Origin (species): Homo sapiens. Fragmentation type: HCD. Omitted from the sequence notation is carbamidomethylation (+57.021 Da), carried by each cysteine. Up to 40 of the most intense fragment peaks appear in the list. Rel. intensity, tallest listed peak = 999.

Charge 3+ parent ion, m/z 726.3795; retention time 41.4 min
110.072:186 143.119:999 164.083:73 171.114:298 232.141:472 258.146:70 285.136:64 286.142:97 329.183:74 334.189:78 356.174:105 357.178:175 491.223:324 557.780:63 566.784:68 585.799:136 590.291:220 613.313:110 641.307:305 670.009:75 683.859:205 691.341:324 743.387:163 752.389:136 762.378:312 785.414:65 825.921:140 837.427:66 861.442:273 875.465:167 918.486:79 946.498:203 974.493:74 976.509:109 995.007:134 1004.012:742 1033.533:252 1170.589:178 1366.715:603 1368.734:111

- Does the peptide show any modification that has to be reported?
  Yes, the peptide carries deamidation on N3.

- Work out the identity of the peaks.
  110.072: imm H
143.119: a2
171.114: b2
232.141: y2
258.146: a3
285.136: internal-FH
286.142: b3
329.183: internal-ATVG
334.189: internal-HPV
356.174: internal-AFH
357.178: internal-N[+0.9840]GIA
491.223: y5
585.799: y12++
590.291: y6
683.859: y14++
691.341: y7
743.387: y15-H2O++
752.389: y15++
762.378: y8
785.414: b16-H2O++
825.921: y16++
861.442: y17++
875.465: y9
946.498: y19++
976.509: y10
995.007: y20-H2O++
1004.012: y20++
1033.533: y11
1170.589: y12
1366.715: y14

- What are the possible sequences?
  1) AVN[+0.9840]GIAFHPVHGTLATVGSDGR [near certain, 99%]

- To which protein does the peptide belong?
  mRNA export factor RAE1 (RAE1, P78406), residues 275 to 296.

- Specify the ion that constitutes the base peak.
  m/z 143.119 is assigned as a2, that is, the first 2 residues (AV), charge 1+, minus CO.